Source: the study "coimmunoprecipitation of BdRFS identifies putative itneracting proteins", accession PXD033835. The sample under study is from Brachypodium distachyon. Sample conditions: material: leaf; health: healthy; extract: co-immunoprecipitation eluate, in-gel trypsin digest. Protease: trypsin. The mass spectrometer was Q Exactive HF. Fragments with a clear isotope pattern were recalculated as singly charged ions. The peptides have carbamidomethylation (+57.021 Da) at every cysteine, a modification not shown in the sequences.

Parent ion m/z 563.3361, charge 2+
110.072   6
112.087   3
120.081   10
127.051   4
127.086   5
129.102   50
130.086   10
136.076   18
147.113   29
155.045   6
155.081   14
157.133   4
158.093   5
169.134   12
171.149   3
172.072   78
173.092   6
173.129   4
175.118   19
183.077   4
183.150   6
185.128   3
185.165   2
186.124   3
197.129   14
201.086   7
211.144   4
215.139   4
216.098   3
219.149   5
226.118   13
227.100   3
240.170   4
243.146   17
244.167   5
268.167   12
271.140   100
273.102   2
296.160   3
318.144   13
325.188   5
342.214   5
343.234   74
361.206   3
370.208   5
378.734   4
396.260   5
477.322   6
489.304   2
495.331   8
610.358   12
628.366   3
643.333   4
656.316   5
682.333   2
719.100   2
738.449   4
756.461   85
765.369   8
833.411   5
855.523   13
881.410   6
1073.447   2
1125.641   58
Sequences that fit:
1. GNVVPGIKVDK	99%
Modifications: none
Elemental formula: C50H88N14O15
Theoretical neutral mass: 1124.6554 Da
Share of listed intensity explained: 59%
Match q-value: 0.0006
Species: Brachypodium distachyon
Measured neutral mass: 1124.658 Da
Cleavage: one end was not made by the enzyme
Order taken from the database: G1-N2, P5-I7, V9-D10
Fragment annotation: 127.09 int PG-CO | 129.10 y(1)-H2O | 130.09 y(1)-NH3 | 147.11 y(1) | 155.05 b(2)-NH3 | 155.08 int PG | 169.13 int VP-CO | 172.07 b(2) | 197.13 int VP | 243.15 a(3) | 268.17 int PGI | 271.14 b(3) | 342.21 a(4) | 361.21 y(3) | 370.21 b(4) | 378.73 y(7)²⁺ | 396.26 int PGIK | 489.30 y(4) | 495.33 int PGIKV | 610.36 int PGIKVD | 738.45 y(7)-H2O | 756.46 y(7) | 855.52 y(8)